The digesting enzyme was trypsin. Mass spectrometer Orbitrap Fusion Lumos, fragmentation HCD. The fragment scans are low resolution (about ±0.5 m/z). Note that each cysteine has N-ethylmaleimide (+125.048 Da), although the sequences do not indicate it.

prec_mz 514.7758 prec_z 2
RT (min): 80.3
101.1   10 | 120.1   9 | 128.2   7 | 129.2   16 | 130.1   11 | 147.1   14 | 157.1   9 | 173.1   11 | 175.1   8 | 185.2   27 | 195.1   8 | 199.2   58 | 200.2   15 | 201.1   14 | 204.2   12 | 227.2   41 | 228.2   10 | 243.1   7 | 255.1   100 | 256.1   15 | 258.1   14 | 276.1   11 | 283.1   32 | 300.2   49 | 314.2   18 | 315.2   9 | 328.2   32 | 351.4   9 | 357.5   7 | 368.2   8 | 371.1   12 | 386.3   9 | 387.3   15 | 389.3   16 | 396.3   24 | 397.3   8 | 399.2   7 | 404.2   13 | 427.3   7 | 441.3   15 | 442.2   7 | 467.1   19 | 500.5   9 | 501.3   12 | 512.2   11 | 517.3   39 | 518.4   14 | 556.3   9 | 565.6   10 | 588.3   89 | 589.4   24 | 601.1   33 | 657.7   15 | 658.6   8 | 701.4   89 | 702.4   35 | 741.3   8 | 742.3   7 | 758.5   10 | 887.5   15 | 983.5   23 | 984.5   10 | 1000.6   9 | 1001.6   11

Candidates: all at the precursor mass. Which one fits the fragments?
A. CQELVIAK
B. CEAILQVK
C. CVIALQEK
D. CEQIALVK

C.

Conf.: very high
Fragment annotation:
* 129.2 = y1-H2O+
* 147.1 = y1+
* 258.1 = y2-H2O+
* 276.1 = y2+
* 300.2 = a2+
* 328.2 = b2+
* 351.4 = y6++
* 404.2 = y3+
* 441.3 = b3+
* 512.2 = b4+
* 517.3 = y4+
* 518.4 = y4+ M+1
* 588.3 = y5+
* 589.4 = y5+ M+1
* 701.4 = y6+
* 702.4 = y6+ M+1